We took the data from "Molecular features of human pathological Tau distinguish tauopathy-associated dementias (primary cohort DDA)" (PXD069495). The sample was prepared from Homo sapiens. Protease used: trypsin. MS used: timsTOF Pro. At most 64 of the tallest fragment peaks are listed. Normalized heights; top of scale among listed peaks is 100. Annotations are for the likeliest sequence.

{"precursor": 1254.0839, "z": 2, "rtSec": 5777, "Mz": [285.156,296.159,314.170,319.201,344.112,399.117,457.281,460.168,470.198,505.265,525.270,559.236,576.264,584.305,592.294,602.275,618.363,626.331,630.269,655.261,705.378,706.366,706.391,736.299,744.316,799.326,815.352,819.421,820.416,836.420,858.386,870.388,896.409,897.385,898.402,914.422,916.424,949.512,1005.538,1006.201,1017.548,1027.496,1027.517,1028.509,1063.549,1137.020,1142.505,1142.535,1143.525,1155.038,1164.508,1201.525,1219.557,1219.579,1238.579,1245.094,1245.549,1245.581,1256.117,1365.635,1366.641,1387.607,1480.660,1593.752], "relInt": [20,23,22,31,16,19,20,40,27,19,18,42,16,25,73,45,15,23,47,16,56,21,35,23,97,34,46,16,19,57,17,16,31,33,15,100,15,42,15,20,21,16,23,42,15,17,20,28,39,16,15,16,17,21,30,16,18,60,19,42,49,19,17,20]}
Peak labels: -
Candidate: no confident match